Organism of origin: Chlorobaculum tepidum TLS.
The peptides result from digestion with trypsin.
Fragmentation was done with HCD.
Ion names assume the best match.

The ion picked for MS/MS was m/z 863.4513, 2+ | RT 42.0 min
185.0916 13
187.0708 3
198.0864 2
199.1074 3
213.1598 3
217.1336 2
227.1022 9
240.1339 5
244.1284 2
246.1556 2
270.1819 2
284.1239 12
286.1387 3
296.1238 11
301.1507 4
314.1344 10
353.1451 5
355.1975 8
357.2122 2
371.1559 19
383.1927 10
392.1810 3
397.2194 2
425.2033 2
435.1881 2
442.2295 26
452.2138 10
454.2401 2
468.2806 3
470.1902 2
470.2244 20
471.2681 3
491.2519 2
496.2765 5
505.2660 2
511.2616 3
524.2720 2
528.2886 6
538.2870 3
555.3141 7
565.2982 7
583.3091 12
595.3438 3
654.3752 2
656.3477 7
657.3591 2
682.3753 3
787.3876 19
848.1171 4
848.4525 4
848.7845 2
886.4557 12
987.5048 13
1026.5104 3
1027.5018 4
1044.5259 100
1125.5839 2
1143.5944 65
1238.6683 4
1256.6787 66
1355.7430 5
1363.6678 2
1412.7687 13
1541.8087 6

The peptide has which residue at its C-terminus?
Arginine, symbol R.

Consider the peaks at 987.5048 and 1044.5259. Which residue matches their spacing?
The spacing comes out at 57.0211. That corresponds to glycine (G), residue mass 57.0215.

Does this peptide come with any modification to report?
No, there is none to report.

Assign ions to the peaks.
246.1556 = y2 +AR, 471.2681 = y5 +GPA, 528.2886 = y6 +G, 656.3477 = y7 +Q, 787.3876 = y8 +M, 886.4557 = y9 +V, 987.5048 = y10 +T, 1044.5259 = y11 +G, 1143.5944 = y12 +V, 1256.6787 = y13 +L, 1355.7430 = y14 +V, 1412.7687 = y15 +G, 1541.8087 = y16 +E, 185.0916 = b2 +SP, 314.1344 = b3 +E, 371.1559 = b4 +G, 470.2244 = b5 +V, 583.3091 = b6 +L, 682.3753 = b7 +V, 397.2194 = y4-NH3, 454.2401 = y5-NH3, 511.2616 = y6-NH3, 1026.5104 = y11-H2O, 1027.5018 = y11-NH3, 1125.5839 = y12-H2O, 1238.6683 = y13-H2O, 296.1238 = b3-H2O, 353.1451 = b4-H2O, 452.2138 = b5-H2O, 565.2982 = b6-H2O, 286.1387 = a3, 442.2295 = a5, 555.3141 = a6, 187.0708 = int(EG), 199.1074 = int(PE-CO), 213.1598 = int(VL), 227.1022 = int(PE), 240.1339 = int(PAA), 270.1819 = int(GVL), 284.1239 = int(PEG), 357.2122 = int(VGTV), 383.1927 = int(PEGV), 496.2765 = int(PEGVL), 595.3438 = int(PEGVLV)

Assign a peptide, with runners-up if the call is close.
* SPEGVLVGTVMQGGPAAR (confidence 99%)

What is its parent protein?
Serine protease (CT1447, Q8KCH4), residues 324 to 341.

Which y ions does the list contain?
y2, y5, y6, y7, y8, y9, y10, y11, y12, y13, y14, y15 and y16.